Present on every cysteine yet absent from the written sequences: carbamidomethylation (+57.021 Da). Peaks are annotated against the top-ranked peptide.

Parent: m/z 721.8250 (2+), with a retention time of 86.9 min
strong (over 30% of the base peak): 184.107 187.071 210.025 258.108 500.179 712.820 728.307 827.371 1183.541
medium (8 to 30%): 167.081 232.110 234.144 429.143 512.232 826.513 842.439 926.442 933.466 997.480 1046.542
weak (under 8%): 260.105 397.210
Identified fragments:
internal GE: 187.07
a2: 232.11
y2: 234.14
internal GEA: 258.11
b2: 260.11
y3: 397.21
b4-NH3: 429.14
b5-NH3: 500.18
y4: 512.23
p-H2O++: 712.82
y6: 728.31
y7: 827.37
y8: 926.44
y9: 997.48
y11: 1183.54
ID: QMGEAVVTDDYSK (almost certain)
Mods: none | Molecular formula: C60H95N15O24S | Matched intensity: 67% | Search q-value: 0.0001 | Source protein: 3-dehydroquinate synthase (aroB, Q88CV2) | Position in protein: 335-347 | Order not shown by the fragments: Q1-M2, G3-E4, T8-D9, S12-K13

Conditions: Sampled organism(s): Pseudomonas putida KT2440. Experimental condition: strain: PaW85 (KT2440 isogenic); material: whole cells; genotype: truA deletion; medium: M9 glucose + casamino acids; time: mid-log phase. Protease for the digest: trypsin. The peptides were measured on LTQ Orbitrap XL.